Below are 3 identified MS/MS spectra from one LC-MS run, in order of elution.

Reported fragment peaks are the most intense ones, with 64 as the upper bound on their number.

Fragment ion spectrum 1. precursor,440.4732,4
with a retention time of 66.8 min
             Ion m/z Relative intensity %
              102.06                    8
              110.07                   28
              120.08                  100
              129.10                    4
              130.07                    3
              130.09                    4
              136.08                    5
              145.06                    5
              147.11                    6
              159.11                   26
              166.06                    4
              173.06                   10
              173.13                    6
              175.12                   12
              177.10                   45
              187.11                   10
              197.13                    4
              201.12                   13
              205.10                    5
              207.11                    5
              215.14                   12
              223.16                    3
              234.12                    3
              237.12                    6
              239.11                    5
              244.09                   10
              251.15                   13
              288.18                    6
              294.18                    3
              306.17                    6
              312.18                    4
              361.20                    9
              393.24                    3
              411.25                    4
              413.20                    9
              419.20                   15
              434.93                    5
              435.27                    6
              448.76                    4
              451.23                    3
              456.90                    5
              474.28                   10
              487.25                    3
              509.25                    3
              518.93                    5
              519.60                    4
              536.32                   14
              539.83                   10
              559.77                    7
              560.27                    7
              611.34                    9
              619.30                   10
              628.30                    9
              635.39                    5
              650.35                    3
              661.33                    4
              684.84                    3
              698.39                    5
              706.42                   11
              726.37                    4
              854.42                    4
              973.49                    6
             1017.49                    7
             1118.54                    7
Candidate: GFSVLHTYQDHLWR
Reliability: confident, 99%
Theoretical neutral mass: 1757.8638 Da | From protein: Eukaryotic translation initiation factor 2D (EIF2D, P41214) | Residues whose order the peaks leave open: G1-F2, S3-V4
Matched peaks: 110.07 = H immonium, 120.08 = F immonium, 136.08 = Y immonium, 159.11 = internal-SV-CO, 175.12 = y1, 177.10 = a2, 187.11 = internal-SV, 205.10 = b2, 223.16 = internal-LH-CO, 239.11 = internal-HT, 244.09 = internal-QD, 251.15 = internal-LH, 306.17 = y4^2, 361.20 = y2, 419.20 = y9^3, 456.90 = y10^3, 474.28 = y3, 509.25 = y7^2, 518.93 = y12^3, 559.77 = y8^2, 560.27 = y8^2 iso1, 611.34 = y4, 619.30 = y9-H2O^2, 628.30 = y9^2, 684.84 = y10^2, 726.37 = y5, 854.42 = y6, 1017.49 = y7, 1118.54 = y8

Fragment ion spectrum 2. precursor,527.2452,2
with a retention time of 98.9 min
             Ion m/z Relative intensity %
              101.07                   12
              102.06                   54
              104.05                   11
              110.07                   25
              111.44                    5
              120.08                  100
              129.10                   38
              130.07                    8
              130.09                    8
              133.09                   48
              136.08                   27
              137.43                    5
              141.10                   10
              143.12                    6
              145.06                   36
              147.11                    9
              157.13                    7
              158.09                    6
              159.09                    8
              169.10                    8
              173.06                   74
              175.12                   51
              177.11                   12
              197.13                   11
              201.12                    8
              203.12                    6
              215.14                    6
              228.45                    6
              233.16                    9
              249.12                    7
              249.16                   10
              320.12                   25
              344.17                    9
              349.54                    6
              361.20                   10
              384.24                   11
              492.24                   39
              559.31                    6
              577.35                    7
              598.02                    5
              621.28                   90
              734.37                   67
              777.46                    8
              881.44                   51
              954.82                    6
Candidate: [Carbamyl]-EFIEMWR
Reliability: confident, 99%
Theoretical neutral mass: 1052.4750 Da | From protein: tRNA methyltransferase 10 homolog C (TRMT10C, Q7L0Y3) | Residues whose order the peaks leave open: none
Matched peaks: 102.06 = E immonium, 104.05 = M immonium, 120.08 = F immonium, 145.06 = a1, 158.09 = y1-NH3, 159.09 = W immonium, 173.06 = b1, 175.12 = y1, 320.12 = b2, 344.17 = y2-NH3, 361.20 = y2, 492.24 = y3, 621.28 = y4, 734.37 = y5, 881.44 = y6

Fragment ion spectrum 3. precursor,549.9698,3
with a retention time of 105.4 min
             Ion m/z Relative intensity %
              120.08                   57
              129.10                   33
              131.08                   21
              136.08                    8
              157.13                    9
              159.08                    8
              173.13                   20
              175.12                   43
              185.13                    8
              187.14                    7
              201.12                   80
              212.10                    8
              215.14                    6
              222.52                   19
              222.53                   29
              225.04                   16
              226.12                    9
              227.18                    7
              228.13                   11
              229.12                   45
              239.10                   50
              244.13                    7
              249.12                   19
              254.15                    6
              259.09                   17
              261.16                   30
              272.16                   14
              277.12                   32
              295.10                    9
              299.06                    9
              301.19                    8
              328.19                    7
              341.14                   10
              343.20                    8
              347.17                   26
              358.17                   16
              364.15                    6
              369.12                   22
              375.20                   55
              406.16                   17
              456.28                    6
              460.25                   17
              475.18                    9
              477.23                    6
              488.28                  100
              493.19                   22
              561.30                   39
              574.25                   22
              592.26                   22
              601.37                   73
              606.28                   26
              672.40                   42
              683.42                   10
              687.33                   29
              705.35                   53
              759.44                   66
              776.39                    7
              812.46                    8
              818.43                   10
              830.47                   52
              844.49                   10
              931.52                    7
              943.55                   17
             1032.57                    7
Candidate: LSFEEVIASAILNNK
Reliability: confident, 99%
Theoretical neutral mass: 1646.8879 Da | From protein: Spatacsin (SPG11, Q96JI7) | Residues whose order the peaks leave open: L1-S2, F3-E4, N14-K15
Matched peaks: 120.08 = F immonium, 129.10 = y1-H2O, 131.08 = y2^2, 157.13 = internal-IA-CO, 159.08 = internal-AS, 173.13 = a2, 185.13 = internal-IA, 201.12 = b2, 227.18 = internal-IL, 228.13 = internal-LN, 229.12 = internal-EV, 244.13 = y2-NH3, 249.12 = internal-FE-CO, 254.15 = internal-IAS-H2O, 259.09 = internal-EE, 261.16 = y2, 272.16 = internal-IAS, 277.12 = internal-FE, 301.19 = y5^2, 343.20 = internal-IASA, 358.17 = y3-NH3, 364.15 = internal-SFE, 375.20 = y3, 406.16 = internal-FEE, 477.23 = b4, 488.28 = y4, 493.19 = internal-SFEE, 601.37 = y5, 606.28 = b5, 672.40 = y6, 687.33 = b6-H2O, 705.35 = b6, 759.44 = y7, 812.46 = y8-H2O, 818.43 = b7, 830.47 = y8, 943.55 = y9

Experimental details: The sample was prepared from Homo sapiens. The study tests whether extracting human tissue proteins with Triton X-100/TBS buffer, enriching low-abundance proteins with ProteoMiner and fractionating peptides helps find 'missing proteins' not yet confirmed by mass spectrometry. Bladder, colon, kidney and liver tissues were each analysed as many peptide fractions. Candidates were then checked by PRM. The sample: material: kidney tissue; method: LC-MS/MS, Q Exactive HF. Protease: trypsin. Precursors were fragmented using HCD.